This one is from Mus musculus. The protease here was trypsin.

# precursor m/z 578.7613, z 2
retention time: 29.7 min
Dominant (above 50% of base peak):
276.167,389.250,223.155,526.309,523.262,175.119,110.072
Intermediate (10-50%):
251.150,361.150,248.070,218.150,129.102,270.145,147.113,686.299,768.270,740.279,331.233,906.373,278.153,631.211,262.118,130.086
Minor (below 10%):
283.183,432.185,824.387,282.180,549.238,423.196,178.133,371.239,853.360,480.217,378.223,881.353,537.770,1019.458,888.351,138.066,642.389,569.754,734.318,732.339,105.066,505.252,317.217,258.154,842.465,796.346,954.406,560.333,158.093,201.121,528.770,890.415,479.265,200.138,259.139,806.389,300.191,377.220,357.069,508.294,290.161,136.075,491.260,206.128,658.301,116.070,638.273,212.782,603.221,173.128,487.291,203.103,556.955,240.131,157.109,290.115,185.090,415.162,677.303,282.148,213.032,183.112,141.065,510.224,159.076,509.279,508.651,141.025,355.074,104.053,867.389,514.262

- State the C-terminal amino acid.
  It is arginine (R).

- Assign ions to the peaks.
  Imm-H	110.072
y1-H2O	157.109
y1-NH3	158.093
y1	175.119
a2	223.155
b2	251.150
y2-H2O	258.154
y2-NH3	259.139
y2	276.167
b3-H2O	290.161
y3-H2O	371.239
y3	389.250
b4	423.196
b5	480.217
y4-H2O	508.294
y4-NH3	509.279
y9 2+	510.224
y4	526.309
prec-H2O 2+	569.754
a6	603.221
b6	631.211
y5	677.303
y6	734.318
a7	740.279
b7	768.270
a8	853.360
b8	881.353
y8-H2O	888.351
y8	906.373
y9	1019.458

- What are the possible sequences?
  1) HIGDGC[+47.9847]HLTR (90%)